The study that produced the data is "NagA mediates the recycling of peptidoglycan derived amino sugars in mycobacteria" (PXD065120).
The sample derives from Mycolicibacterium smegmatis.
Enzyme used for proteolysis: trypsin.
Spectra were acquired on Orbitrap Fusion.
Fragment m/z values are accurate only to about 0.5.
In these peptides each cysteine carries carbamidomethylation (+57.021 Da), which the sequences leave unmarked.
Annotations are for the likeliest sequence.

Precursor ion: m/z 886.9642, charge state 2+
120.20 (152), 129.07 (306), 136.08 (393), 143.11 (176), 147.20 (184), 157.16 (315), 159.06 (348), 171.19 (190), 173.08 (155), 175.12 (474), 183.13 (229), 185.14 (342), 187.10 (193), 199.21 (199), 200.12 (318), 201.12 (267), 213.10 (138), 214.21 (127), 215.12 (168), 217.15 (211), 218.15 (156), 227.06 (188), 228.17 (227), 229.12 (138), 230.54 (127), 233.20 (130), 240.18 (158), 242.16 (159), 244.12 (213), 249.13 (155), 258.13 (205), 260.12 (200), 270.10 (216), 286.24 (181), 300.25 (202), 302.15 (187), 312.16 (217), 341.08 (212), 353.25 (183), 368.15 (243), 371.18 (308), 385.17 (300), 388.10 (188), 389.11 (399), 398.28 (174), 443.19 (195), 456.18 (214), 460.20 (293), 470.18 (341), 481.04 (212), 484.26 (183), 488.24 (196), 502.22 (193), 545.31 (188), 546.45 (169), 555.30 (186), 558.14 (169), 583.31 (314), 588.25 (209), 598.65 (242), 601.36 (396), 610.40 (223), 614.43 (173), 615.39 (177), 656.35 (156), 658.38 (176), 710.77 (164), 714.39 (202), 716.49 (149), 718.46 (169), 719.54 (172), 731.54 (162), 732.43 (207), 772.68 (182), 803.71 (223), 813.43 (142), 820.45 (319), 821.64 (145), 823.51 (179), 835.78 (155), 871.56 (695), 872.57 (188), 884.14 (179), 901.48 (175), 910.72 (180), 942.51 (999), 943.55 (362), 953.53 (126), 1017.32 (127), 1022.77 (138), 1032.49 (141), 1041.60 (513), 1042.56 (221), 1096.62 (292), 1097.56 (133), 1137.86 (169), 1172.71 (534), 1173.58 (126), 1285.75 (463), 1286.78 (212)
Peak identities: 175.12 is y_1 +R; 385.17 is y_3 +PL; 456.18 is y_4 +A; 871.56 is y_9; 942.51 is y_10 +A; 1041.60 is y_11 +V; 1172.71 is y_12 +M; 1285.75 is y_13 +L; 389.11 is b_4; 488.24 is b_5 +V; 601.36 is b_6 +L; 732.43 is b_7 +M; 157.16 is y_1-H2O; 371.18 is b_4-H2O; 470.18 is b_5-H2O; 583.31 is b_6-H2O; 714.39 is b_7-H2O; 813.43 is b_8-H2O; 460.20 is a_5; 872.57 is y_9 M+1; 943.55 is y_10 M+1; 1042.56 is y_11 M+1; 1173.58 is y_12 M+1; 1286.78 is y_13 M+1
ID: SGEDVLMVAGSTGLAPLR
Chance of being right: 0.98
Mods: none
Chemical formula: C75H129N21O26S
Explained intensity: 36%
Bonds covered: 9 of 17
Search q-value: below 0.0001
Observed mass: 1771.914 Da
Order taken from the database: S1-D4, G10-L14, P16-L17